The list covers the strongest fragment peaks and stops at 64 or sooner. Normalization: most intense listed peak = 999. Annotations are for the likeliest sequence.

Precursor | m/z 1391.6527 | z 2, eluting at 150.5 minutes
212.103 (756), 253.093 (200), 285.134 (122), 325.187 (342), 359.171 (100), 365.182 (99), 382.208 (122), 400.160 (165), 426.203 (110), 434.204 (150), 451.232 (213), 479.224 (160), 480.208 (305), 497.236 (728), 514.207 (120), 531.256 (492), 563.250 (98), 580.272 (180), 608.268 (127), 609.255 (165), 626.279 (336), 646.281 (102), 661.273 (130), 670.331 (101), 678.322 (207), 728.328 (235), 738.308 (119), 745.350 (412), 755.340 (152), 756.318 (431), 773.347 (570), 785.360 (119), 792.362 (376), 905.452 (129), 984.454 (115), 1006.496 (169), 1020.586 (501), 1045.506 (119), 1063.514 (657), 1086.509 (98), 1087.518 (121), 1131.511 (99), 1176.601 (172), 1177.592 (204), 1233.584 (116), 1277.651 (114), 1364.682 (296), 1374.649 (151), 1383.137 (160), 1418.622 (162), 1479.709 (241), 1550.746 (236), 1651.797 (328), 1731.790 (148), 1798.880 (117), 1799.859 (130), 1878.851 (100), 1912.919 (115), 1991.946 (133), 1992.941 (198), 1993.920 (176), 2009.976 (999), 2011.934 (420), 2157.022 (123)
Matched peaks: 212.103: b2, 253.093: int(HD), 285.134: int(FH), 325.187: b3, 359.171: int(FPN), 365.182: b4-NH3, 382.208: b4, 400.160: int(FHD), 434.204: int(NFTA), 479.224: b5-H2O, 480.208: b5-NH3, 497.236: b5, 514.207: int(NFHD), 531.256: y4, 608.268: b6-H2O, 609.255: b6-NH3, 626.279: b6, 646.281: int(PNFTAD), 678.322: y5, 745.350: a7, 755.340: b7-H2O, 756.318: b7-NH3, 773.347: b7, 792.362: y6, 905.452: y7, 1006.496: y8, 1045.506: y9-H2O, 1063.514: y9, 1131.511: b10, 1176.601: y10, 1277.651: y11, 1364.682: y12, 1383.137: prec-NH3^2+, 1418.622: b13, 1479.709: y13, 1550.746: y14, 1651.797: y15, 1798.880: y16, 1912.919: y17, 1991.946: y18-H2O, 1992.941: y18-NH3, 2009.976: y18, 2157.022: y19
Likeliest peptide: PNLGDEFPNFTADSTIGTINFHDFI
Confidence: 0.85
Next best: NPLGDEFPNFTADSTIGTINFHDFI 0.10
The peaks leave doubt about the order of one residue pair.
Modified residues: none; Chemical formula: C127H180N30O41; Explained intensity: 76%; Bonds covered: 20 of 24; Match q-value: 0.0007; From protein: Thioredoxin domain-containing protein (NEMVEDRAFT_v1g234225, A7RMT9); Residues: 2-26; Organism: Nematostella vectensis; Neutral mass: 2781.291 Da; Specificity: one end was not made by the enzyme; Residues whose order the peaks leave open: P1-N2, H22-I25

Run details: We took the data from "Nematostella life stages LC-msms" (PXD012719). The sample under study is from Nematostella vectensis. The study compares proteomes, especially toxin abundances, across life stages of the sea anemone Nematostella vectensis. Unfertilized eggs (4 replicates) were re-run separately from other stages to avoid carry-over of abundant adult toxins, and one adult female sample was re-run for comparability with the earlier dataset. Peptides were generated by digestion with trypsin. Spectra were recorded on Q Exactive using HCD fragmentation.